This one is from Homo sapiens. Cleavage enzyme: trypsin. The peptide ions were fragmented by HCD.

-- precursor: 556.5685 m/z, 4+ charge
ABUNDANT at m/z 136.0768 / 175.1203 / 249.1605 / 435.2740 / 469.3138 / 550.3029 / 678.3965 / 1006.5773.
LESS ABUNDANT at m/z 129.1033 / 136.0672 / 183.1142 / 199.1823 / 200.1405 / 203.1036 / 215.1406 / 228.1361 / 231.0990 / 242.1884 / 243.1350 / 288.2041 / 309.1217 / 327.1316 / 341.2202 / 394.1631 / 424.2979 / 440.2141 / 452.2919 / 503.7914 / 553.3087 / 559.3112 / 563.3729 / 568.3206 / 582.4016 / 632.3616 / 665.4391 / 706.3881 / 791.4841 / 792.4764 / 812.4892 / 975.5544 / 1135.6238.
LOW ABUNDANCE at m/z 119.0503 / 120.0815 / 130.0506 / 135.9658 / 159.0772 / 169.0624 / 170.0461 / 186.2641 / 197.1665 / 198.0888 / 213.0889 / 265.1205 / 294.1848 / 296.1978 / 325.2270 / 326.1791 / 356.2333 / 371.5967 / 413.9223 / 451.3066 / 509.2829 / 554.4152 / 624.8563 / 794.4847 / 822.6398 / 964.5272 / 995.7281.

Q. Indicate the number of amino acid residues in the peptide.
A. It has 19 residues.

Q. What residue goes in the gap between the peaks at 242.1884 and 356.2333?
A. Peak-to-peak difference 114.0449; matches asparagine (N), residue mass 114.0429.

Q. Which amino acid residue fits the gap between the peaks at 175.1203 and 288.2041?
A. Subtraction gives 113.0838, which matches the residue mass of leucine or isoleucine (L/I) (113.0841).

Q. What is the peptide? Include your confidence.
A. KLNLLTEYIEGGTLKDFLR, near certain

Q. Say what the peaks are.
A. 136.0768 -> imm. Y, 435.2740 -> y3, 550.3029 -> y4, 678.3965 -> y5, 175.1203 -> y1, 1006.5773 -> y9, 469.3138 -> b4, 228.1361 -> int(LN), 1135.6238 -> y10, 503.7914 -> y9(2+), 812.4892 -> b7, 231.0990 -> int(TE), 559.3112 -> y10-H2O(2+), 341.2202 -> int(LNL), 706.3881 -> y12(2+), 791.4841 -> y6, 452.2919 -> b4-NH3, 582.4016 -> b5, 215.1406 -> int(LT), 243.1350 -> int(IE), 394.1631 -> int(TEY), 203.1036 -> int(TE-CO), 288.2041 -> y2, 665.4391 -> b6-H2O, 975.5544 -> b8, 242.1884 -> b2, 200.1405 -> int(LN-CO), 624.8563 -> y11(2+), 794.4847 -> b7-H2O, 451.3066 -> b4-H2O, 356.2333 -> b3, 159.0772 -> int(GT), 213.0889 -> int(TE-H2O), 120.0815 -> imm. F